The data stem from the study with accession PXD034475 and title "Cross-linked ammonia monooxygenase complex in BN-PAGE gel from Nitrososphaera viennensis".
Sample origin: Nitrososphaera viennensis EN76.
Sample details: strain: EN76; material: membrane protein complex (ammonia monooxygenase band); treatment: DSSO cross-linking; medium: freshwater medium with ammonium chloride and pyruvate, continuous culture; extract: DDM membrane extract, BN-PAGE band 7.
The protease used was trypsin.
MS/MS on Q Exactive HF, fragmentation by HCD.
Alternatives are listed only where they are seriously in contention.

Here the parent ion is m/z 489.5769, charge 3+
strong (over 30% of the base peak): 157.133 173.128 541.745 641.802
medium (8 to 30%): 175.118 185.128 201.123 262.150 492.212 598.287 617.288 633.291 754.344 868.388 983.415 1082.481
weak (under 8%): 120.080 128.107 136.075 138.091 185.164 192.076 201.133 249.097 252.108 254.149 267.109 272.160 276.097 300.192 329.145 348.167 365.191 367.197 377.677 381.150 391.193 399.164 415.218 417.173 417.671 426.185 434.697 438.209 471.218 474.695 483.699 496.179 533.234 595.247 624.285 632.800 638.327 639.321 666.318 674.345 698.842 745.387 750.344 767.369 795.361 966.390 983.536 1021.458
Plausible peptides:
  AISIVDNHEPESR, 99%
Calculated mass: 1465.7161 Da; Precursor error: -4.9 ppm; Intensity explained: 87%; Cleavages seen: 10 of 12; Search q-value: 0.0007; Organism: Nitrososphaera viennensis
Peak assignments: 157.13 (a2), 173.13 (internal IS-CO), 175.12 (y1), 185.13 (b2), 201.12 (internal IS), 249.10 (internal HE-H2O), 252.11 (internal NH), 254.15 (b3-H2O), 262.15 (y2), 267.11 (internal HE), 272.16 (b3), 300.19 (internal SIV), 329.15 (internal VDN), 377.68 (y6 2+), 381.15 (internal NHE), 391.19 (y3), 415.22 (internal SIVD), 426.19 (y7-NH3 2+), 434.70 (y7 2+), 471.22 (y4-NH3), 483.70 (y8-NH3 2+), 492.21 (y8 2+), 496.18 (internal DNHE), 533.23 (y9-NH3 2+), 541.75 (y9 2+), 598.29 (y10 2+), 617.29 (y5), 632.80 (y11-H2O 2+), 633.29 (y11-NH3 2+), 641.80 (y11 2+), 754.34 (y6), 868.39 (y7), 966.39 (y8-NH3), 983.42 (y8), 1082.48 (y9)